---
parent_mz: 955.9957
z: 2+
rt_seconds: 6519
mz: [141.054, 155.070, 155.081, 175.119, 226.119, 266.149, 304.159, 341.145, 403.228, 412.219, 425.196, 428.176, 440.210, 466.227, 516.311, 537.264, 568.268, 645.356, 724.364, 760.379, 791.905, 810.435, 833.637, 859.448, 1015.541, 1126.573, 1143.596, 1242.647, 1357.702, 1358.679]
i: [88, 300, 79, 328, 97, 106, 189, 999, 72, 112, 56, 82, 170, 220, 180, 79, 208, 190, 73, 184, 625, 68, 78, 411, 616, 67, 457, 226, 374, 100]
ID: QLSPGADVQGVVDELVER
ID confidence: high
Calculated mass: 1909.9745 Da
Precursor mass error: +1.2 ppm
Intensity explained: 84%
Backbone bonds with an ion: 12 of 17
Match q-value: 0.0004
Precursor neutral mass: 1909.977 Da
What each peak is: 175.119 = y1+; 304.159 = y2+; 403.228 = y3+; 516.311 = y4+; 645.356 = y5+; 760.379 = y6+; 859.448 = y7+; 1015.541 = y9+; 1143.596 = y10+; 1242.647 = y11+; 1357.702 = y12+; 791.905 = y15++; 1126.573 = y10-NH3+; 466.227 = b5-NH3+; 537.264 = b6-NH3+; 155.081 = internal PG; 226.119 = internal PGA; 341.145 = internal PGAD; 440.210 = internal PGADV; 568.268 = internal PGADVQ

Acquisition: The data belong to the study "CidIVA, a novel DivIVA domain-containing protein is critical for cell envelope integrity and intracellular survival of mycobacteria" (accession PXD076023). Conditions of this sample: organism: Mycobacterium smegmatis; material: cell lysate immunoprecipitate; treatment: anti-FLAG pull-down; time: 12 h growth. Cleavage enzyme: trypsin. Spectra from orbitrap, fragmentation method HCD.